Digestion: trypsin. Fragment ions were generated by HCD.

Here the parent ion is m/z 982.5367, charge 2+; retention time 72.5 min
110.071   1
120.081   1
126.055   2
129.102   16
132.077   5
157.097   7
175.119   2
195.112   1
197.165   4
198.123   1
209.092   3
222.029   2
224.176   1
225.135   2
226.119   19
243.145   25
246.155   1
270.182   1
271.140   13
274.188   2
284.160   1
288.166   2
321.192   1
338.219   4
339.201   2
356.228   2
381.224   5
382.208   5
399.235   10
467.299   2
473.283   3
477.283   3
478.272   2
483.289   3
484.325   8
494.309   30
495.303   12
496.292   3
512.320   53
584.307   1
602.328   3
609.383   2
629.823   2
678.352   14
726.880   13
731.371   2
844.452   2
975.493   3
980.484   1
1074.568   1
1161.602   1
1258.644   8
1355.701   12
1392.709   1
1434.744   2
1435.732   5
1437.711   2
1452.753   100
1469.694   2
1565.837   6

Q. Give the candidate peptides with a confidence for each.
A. {"GVNKLPPPSVMIEEINAR": "firm"}

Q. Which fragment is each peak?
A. a2 at 129.102, b2 at 157.097, y1 at 175.119, internal-PP at 195.112, a3 at 243.145, y2 at 246.155, b3 at 271.140, internal-PSV at 284.160, internal-NKL at 356.228, b4-H2O at 381.224, b4-NH3 at 382.208, b4 at 399.235, y4 at 473.283, a5 at 484.325, b5-H2O at 494.309, b5 at 512.320, y5 at 602.328, y11++ at 629.823, y12++ at 678.352, y13++ at 726.880, y6 at 731.371, y7 at 844.452, y8 at 975.493, y9 at 1074.568, y10 at 1161.602, y11 at 1258.644, y12 at 1355.701, y13-H2O at 1434.744, y13-NH3 at 1435.732, y13 at 1452.753, y14 at 1565.837

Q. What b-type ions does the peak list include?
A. b2, b3, b4 and b5.

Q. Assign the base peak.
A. The peak at m/z 1452.753 belongs to y13, i.e. the last 13 residues (PPPSVMIEEINAR), charge 1+.

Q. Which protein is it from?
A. Flavin-containing monooxygenase 1 (FMO1, Q01740), residues 395 to 412.